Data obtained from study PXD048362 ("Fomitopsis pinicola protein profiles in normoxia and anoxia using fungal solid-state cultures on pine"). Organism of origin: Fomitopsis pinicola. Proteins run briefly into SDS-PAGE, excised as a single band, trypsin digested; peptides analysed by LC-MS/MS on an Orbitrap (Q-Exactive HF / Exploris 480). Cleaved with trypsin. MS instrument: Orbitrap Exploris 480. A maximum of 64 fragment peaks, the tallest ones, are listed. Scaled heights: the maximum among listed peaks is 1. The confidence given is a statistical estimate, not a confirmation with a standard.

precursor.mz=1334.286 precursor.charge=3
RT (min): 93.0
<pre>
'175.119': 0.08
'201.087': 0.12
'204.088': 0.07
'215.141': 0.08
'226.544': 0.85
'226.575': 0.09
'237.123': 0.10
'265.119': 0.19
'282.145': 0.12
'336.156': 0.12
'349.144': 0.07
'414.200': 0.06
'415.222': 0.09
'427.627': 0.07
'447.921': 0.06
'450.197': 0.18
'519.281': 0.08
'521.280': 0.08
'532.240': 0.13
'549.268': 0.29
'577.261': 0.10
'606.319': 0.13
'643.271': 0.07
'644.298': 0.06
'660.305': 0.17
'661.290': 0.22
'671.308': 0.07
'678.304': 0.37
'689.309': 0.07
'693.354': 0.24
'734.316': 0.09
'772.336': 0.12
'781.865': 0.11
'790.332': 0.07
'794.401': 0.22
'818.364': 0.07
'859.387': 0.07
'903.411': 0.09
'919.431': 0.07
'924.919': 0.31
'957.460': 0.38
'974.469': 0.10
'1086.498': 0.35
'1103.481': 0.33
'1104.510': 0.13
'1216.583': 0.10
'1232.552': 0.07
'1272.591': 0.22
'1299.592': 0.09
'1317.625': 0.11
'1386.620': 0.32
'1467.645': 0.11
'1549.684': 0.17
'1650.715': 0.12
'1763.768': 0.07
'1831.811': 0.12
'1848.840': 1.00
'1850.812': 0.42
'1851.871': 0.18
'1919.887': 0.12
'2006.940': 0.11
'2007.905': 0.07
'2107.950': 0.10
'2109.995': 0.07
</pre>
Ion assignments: 175.119 y1 | 201.087 int(AE) | 215.141 int(TL) | 237.123 a2 | 265.119 b2 | 336.156 b3 | 414.200 int(ANVE) | 415.222 y4-NH3 | 450.197 b4 | 519.281 y5 | 532.240 b5-NH3 | 549.268 b5 | 577.261 int(PTTYN) | 606.319 y6 | 660.305 b6-H2O | 661.290 b6-NH3 | 678.304 b6 | 693.354 y7 | 794.401 y8 | 859.387 b8-NH3 | 924.919 y16++ | 957.460 y9 | 1086.498 y10 | 1272.591 y11 | 1386.620 y12 | 1467.645 b15 | 1549.684 y13 | 1650.715 y14 | 1763.768 b18-NH3 | 1831.811 y16-NH3 | 1848.840 y16 | 1919.887 y17 | 2006.940 y18 | 2107.950 y19
Shortlist:
1) TYANVEPTSGASGMTLAEITSAPTTYNWEYTSSSSGLR (near certain, 99%)
Calculated mass: 3999.8320 Da; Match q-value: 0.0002; Stretches of unproven order: T1-Y2, P7-T15, L16-I19, P23-T24, S34-L37